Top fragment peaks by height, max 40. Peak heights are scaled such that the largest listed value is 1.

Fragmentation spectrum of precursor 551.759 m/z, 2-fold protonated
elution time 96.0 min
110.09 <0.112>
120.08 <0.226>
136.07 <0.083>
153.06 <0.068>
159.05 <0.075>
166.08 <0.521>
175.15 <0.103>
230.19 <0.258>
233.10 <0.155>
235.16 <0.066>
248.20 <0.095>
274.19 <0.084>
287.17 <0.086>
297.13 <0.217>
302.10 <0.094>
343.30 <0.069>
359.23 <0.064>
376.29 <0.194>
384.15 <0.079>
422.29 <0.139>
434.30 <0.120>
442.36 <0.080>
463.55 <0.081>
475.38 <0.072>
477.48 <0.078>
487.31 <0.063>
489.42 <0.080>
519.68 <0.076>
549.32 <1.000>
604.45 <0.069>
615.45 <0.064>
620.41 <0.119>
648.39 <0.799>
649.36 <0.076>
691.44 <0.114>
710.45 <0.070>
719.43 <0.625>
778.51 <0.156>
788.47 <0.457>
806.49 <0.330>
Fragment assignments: 166.08 -> y1, 297.13 -> y2, 384.15 -> y3, 287.17 -> b1, 434.30 -> b2, 549.32 -> b3, 648.39 -> b4, 719.43 -> b5, 806.49 -> b6, 788.47 -> b6-H2O, 620.41 -> a4, 691.44 -> a5, 778.51 -> a6, 120.08 -> F immonium, 649.36 -> b4 13C
Top candidate: [+229.1629]-GFDVASMM[+15.9949], probability 90%; else [+229.1629]-GFDVASM[+15.9949]M, probability 10%
Localization is not certain.
Mods: a TMT 6/10/11-plex tag on the N-terminus and oxidation on M8; Calculated monoisotopic mass: 1101.5038 Da; Matched intensity: 67%; Cleavages seen: 7 of 7; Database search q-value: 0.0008; Measured neutral mass: 1101.503 Da; Peptide ends: one end was not made by the enzyme; Order not shown by the fragments: none

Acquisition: The sample analysed here came from Homo sapiens. Protease used: trypsin. The peptide ions were fragmented by HCD; the mass spectrometer was Orbitrap Fusion. Low-resolution MS/MS; allow 0.5 m/z on fragment masses.